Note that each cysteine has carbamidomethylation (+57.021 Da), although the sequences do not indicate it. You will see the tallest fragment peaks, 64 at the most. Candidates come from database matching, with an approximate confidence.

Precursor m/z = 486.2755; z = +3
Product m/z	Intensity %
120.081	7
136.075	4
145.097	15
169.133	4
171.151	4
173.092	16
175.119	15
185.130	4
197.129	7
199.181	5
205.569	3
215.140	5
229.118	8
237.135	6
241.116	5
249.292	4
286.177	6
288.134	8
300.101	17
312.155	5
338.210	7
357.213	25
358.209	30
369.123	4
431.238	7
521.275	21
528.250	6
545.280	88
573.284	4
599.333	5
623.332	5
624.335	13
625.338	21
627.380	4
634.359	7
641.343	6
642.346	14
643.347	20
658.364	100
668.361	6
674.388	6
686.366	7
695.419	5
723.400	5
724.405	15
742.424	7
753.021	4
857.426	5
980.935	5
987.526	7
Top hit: TALAIDTIINQQR
Conf.: very high
Modifications: none
Monoisotopic mass: 1455.8045 Da
Cleavages seen: 9 of 12
Fragment ions: [(145.097, "a2"), (173.092, "b2"), (175.119, "y1"), (185.130, "AL internal"), (197.129, "TI-H2O internal"), (215.140, "TI internal"), (229.118, "ID internal"), (286.177, "b3"), (357.213, "b4"), (431.238, "y3"), (528.250, "y4-NH3"), (545.280, "y4"), (634.359, "y11-NH3++"), (641.343, "y5-NH3"), (658.364, "y5"), (668.361, "b7-H2O"), (686.366, "b7"), (987.526, "y8")]

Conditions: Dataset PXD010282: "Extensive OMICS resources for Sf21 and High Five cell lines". Species in the dataset: Spodoptera frugiperda and Trichoplusia ni. Experimental condition: strain: High Five; material: cells; extract: tryptic peptides, high pH reversed-phase prefractionated; method: MaxQuant Andromeda peak list, HCD FTMS. Proteolytic enzyme: trypsin. Fragments with a clear isotope pattern were recalculated as singly charged ions.